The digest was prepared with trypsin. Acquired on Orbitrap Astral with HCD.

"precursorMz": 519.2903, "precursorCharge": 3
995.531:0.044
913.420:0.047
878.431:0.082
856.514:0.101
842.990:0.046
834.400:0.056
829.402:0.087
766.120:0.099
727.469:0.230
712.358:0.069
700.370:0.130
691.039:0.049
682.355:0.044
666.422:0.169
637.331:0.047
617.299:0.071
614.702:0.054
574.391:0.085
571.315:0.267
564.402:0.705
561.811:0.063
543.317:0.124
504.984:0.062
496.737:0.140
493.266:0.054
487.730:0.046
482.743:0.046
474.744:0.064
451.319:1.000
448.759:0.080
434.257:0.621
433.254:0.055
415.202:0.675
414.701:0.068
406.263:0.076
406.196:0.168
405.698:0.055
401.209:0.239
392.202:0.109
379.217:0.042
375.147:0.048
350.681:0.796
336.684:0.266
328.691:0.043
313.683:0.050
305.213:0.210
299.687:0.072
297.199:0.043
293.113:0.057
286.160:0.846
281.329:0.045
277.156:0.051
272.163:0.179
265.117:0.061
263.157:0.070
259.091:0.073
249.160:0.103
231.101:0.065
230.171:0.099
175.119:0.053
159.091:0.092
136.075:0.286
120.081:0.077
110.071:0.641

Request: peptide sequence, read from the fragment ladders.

Neutral mass 1554.849 Da (precursor m/z 519.2903, 3+).

y-ion ladder, read starting at the C-terminus, from H2O plus a proton (19.018):
y1 451.319: +432.301 = K(+304.21)
y2 564.402: +113.083 = L/I
y3 727.469: +163.067 = Y
y4 856.514: +129.045 = E
Delta mass, final y ion to intact peptide (MH+): 699.34 = a gap that this step does not resolve

From the N-terminus, the b series, with one proton (1.007) as its origin:
b1 434.257: +433.250 = E with the terminal +304.21
b2 571.315: +137.058 = H
b3 700.370: +129.055 = E
b4 829.402: +129.032 = E
Interval from the last b ion to the full peptide (MH+ less H2O): 708.44 = a gap that this step does not resolve

The matching peptide is [TMTpro]-EHEEYLK[TMTpro]; 1554.854 Da is its calculated mass. Note that the steps do not separate L from I.

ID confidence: firm
Labelled peaks:
- 451.319: y1
- 564.402: y2
- 727.469: y3
- 856.514: y4
- 561.811: y6²⁺
- 434.257: b1
- 571.315: b2
- 286.160: b2²⁺
- 700.370: b3
- 350.681: b3²⁺
- 829.402: b4
- 415.202: b4²⁺
- 496.737: b5²⁺
- 277.156: b2-H2O²⁺
- 682.355: b3-H2O
- 406.196: b4-H2O²⁺
- 487.730: b5-H2O²⁺
- 406.263: a1
- 543.317: a2
- 259.091: EE internal
- 265.117: EY-CO internal
- 293.113: EY internal
- 110.071: imm. H
- 136.075: imm. Y
- 305.213: whole tag